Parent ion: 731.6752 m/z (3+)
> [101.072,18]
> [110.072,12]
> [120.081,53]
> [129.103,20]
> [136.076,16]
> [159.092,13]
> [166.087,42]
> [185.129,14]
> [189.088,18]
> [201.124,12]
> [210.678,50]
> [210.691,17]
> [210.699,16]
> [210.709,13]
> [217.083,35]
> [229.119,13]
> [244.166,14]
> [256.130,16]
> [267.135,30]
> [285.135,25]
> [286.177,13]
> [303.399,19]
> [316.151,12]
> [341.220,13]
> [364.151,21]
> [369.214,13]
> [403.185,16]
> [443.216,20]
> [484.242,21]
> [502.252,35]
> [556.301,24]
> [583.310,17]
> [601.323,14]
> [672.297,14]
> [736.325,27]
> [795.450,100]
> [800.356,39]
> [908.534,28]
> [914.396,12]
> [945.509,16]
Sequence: FHTRPC(+57.02)DVSNEQQVIDTF (prob. 90%)
Precursor mass error: +3.7 ppm
Cleavages seen: 7 of 17
Organism: Drosophila melanogaster
Measured neutral mass: 2192.004 Da
Peptide ends: one end was not made by the enzyme
Peaks accounted for:
166.09,y1
267.14,y2
285.14,b2
914.40,b7
672.30,b11++
736.33,b12++
800.36,b13++
364.15,y3-H2O
341.22,QVI internal
101.07,imm Q
110.07,imm H
120.08,imm F

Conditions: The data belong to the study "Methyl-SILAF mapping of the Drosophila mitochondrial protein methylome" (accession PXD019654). The sample material stems from Drosophila melanogaster. Proteins were subjected to digestion with trypsin. These are HCD spectra.